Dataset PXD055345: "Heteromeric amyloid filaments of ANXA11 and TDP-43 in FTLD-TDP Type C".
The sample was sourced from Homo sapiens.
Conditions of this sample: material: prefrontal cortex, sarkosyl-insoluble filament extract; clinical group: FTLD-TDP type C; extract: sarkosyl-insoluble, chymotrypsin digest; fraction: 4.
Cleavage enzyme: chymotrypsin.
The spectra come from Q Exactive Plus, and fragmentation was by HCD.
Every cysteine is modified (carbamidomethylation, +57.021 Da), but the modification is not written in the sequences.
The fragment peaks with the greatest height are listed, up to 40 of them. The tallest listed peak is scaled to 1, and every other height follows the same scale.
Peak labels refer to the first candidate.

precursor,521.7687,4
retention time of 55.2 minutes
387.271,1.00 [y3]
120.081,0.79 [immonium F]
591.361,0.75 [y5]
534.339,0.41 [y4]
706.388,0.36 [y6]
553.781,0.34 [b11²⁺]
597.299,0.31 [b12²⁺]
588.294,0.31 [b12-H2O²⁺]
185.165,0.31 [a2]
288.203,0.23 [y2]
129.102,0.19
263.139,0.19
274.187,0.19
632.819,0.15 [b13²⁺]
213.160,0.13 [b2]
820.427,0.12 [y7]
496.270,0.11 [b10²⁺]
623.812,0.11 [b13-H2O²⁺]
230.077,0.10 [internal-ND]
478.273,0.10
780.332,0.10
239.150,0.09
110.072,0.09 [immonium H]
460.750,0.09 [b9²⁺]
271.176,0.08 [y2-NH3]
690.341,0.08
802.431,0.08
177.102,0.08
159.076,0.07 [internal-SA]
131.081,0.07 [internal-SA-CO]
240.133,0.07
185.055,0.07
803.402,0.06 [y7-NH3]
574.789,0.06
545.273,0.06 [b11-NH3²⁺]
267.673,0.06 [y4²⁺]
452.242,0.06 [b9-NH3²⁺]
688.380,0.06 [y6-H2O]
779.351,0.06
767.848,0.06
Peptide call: VLKHSGPNSADSANDGFVRL [0.99]
Modified residues: none
Molecular formula: C89H142N28O30
Calculated monoisotopic mass: 2083.0447 Da
Error: +0.5 ppm
Share of listed intensity explained: 82%
Backbone bonds with an ion: 11 of 19
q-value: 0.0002
Species: Homo sapiens
Order not shown by the fragments: V1-L2, K3-S9, R19-L20